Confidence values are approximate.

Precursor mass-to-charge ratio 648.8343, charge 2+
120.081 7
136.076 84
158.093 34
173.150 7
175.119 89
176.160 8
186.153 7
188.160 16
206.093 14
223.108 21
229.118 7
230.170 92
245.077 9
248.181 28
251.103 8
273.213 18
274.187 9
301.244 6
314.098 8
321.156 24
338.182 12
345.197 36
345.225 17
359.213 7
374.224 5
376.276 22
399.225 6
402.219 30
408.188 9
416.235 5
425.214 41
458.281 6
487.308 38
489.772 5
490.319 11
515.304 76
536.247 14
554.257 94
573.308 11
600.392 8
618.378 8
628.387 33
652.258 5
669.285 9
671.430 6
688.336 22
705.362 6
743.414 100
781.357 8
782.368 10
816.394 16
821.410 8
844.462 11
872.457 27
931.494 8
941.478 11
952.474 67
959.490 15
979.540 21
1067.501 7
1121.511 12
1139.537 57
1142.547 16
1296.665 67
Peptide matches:
1. [TMT6plex]-N[Deamidated]GLIDESYR (99%)
Calculated mass: 1295.6560 Da; Mass error: -1.5 ppm; Matched intensity: 73%; Observed mass: 1295.654 Da
Peak identities:
* 743.414 = b(5)
* 554.257 = y(4)
* 230.170 = intact tag
* 175.119 = y(1)
* 136.076 = imm Y
* 515.304 = b(3)
* 1296.665 = prec
* 952.474 = y(8)
* 425.214 = y(3)
* 487.308 = a(3)
* 345.197 = b(1)
* 158.093 = y(1)-NH3
* 628.387 = b(4)
* 402.219 = b(2)
* 872.457 = b(6)
* 321.156 = y(2)-NH3
* 223.108 = int SY-CO
* 959.490 = b(7)
* 536.247 = y(4)-H2O
* 338.182 = y(2)
* 844.462 = a(6)
* 941.478 = b(7)-H2O
* 782.368 = y(6)
* 408.188 = y(3)-NH3
* 669.285 = y(5)
* 245.077 = int DE
* 931.494 = a(7)
* 600.392 = a(4)
* 251.103 = int SY
* 229.118 = int ID
* 399.225 = int GLID
* 374.224 = a(2)
* 652.258 = y(5)-NH3

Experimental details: Recorded for this sample: organism: Eulimnogammarus cyaneus; material: whole body; mixed conditions: heat shock (24.6 °C, 24 h), control 6 °C before and after exposition, pooled reference. Proteins were digested with trypsin. Spectra from Q Exactive. Charge deconvolution was applied to those fragments whose charge was readable.